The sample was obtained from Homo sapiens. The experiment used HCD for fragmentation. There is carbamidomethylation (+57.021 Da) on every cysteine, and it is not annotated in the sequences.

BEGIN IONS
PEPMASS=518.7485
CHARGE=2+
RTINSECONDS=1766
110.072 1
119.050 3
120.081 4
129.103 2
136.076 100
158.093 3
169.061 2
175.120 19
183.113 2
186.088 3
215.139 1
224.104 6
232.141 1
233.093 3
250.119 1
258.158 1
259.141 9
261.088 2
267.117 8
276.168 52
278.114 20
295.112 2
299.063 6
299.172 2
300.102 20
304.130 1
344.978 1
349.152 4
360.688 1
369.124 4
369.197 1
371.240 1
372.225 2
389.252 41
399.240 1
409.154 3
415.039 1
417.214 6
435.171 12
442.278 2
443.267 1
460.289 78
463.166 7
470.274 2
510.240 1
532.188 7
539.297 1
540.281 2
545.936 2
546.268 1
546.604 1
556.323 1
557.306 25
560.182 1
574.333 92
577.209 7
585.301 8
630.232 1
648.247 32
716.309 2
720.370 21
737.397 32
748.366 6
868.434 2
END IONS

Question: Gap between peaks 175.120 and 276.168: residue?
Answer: Here the gap is 101.048, a match for threonine (T) with its residue mass of 101.048.

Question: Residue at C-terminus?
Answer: The residue is arginine (R).

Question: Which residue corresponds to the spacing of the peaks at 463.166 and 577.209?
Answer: For a gap of 114.043, the match is asparagine (N), with residue mass 114.043.

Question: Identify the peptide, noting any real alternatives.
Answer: [Gln->pyro-Glu]-QGMYNAITR
Chance of being right: 99%

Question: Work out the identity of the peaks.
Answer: imm Y at 136.076, y1-NH3 at 158.093, b2 at 169.061, y1 at 175.120, int NA at 186.088, int IT at 215.139, int YN-CO at 250.119, y2-H2O at 258.158, y2-NH3 at 259.141, int MY-CO at 267.117, y2 at 276.168, int YN at 278.114, int MY at 295.112, int NAI at 299.172, b3 at 300.102, int YNA at 349.152, y6-NH3²⁺ at 360.688, y3-H2O at 371.240, y3-NH3 at 372.225, y3 at 389.252, int MYN at 409.154, a4 at 435.171, y4-H2O at 442.278, y4-NH3 at 443.267, y4 at 460.289, b4 at 463.166, p-NH3²⁺ at 510.240, y5-H2O at 556.323, y5-NH3 at 557.306, b5-NH3 at 560.182, y5 at 574.333, b5 at 577.209, b6-H2O at 630.232, b6 at 648.247, y6-NH3 at 720.370, y6 at 737.397, y7 at 868.434

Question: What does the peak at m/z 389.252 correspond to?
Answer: Assignment for m/z 389.252: y3, i.e. the last 3 residues (ITR), charge 1+.